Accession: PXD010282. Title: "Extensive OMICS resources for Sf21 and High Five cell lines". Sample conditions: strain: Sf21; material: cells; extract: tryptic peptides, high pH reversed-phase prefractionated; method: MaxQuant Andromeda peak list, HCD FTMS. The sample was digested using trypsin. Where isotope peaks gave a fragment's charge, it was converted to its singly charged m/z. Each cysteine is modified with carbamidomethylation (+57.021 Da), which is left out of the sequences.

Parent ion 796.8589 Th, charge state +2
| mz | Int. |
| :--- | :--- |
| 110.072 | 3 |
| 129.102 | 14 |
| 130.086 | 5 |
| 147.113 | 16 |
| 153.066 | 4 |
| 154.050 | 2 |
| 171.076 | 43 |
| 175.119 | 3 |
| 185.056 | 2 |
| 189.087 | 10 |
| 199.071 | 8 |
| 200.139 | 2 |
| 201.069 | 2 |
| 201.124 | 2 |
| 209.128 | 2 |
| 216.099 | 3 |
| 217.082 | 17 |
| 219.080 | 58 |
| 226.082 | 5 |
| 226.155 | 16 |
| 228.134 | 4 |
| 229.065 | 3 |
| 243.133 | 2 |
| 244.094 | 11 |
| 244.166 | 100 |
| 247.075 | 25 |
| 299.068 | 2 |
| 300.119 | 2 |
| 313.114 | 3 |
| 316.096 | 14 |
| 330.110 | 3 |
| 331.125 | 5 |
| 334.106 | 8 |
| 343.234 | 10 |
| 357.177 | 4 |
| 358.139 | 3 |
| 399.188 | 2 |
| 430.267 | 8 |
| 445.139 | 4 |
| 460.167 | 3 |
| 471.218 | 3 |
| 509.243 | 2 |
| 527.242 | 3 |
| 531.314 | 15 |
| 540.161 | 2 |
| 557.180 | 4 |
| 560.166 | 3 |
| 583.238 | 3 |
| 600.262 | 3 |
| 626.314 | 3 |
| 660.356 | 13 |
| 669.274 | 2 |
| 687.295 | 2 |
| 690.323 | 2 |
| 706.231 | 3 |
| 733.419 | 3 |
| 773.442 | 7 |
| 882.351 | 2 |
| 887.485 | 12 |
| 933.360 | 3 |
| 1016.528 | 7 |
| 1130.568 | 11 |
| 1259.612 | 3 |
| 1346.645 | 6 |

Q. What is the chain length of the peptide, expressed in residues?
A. Its length is 14 residues.

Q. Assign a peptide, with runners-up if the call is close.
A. DMSENENLETSVPK (prob. 99%)

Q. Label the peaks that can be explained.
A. 244.166 [y2], 219.080 [a2], 171.076 [internal TS-H2O], 247.075 [b2], 217.082 [internal SE], 226.155 [y2-H2O], 147.113 [y1], 531.314 [y5], 316.096 [b3-H2O], 129.102 [y1-H2O], 660.356 [y6], 887.485 [y8], 1130.568 [y10], 244.094 [internal EN], 189.087 [internal TS], 343.234 [y3], 430.267 [y4], 334.106 [b3], 199.071 [internal SE-H2O], 773.442 [y7], 1016.528 [y9], 1346.645 [y12], 226.082 [internal EN-H2O], 130.086 [y1-NH3], 331.125 [internal SEN], 445.139 [b4-H2O], 357.177 [internal ENL], 228.134 [internal NL], 216.099 [internal EN-CO], 471.218 [internal NENL], 1259.612 [y11], 229.065 [b2-H2O], 313.114 [internal SEN-H2O], 460.167 [internal SENE], 560.166 [b5-NH3], 933.360 [b8], 706.231 [b6], 200.139 [internal NL-CO], 243.133 [internal LE]

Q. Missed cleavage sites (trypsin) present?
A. None present.

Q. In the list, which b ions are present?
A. b2, b3, b6 and b8.

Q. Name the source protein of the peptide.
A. SFRICE_023454 (SFRICE_023454, A0A2H1VXP1, Spodoptera frugiperda), residues 851 to 864 (shared; other genes: 1).